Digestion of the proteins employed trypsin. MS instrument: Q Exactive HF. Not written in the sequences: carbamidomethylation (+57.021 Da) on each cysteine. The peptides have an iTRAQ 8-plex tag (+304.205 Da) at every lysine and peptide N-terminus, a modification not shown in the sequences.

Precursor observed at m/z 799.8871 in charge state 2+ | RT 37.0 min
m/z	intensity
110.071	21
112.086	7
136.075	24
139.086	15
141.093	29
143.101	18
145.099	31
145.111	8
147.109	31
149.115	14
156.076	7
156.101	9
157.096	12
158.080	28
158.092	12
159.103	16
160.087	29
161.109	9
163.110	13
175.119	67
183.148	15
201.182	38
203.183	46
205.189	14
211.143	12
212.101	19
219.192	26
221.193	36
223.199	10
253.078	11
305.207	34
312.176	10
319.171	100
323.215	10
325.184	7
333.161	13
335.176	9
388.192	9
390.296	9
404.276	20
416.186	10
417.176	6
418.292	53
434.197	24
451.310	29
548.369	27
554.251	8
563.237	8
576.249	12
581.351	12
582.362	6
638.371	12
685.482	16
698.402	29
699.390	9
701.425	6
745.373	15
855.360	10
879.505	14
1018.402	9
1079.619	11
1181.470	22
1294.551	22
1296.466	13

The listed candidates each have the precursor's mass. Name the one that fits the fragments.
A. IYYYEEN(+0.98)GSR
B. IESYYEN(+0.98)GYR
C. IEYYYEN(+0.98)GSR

(A)

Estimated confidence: high
Peaks accounted for:
- y1, 175.119
- y3, 319.171
- y4, 434.197
- y5, 563.237
- y7, 855.360
- y8, 1018.402
- y9, 1181.470
- b1, 418.292
- b2, 581.351
- y1-NH3, 158.092
- y4-H2O, 416.186
- y4-NH3, 417.176
- a1, 390.296
- imm. R-NH3, 112.086
- imm. Y, 136.075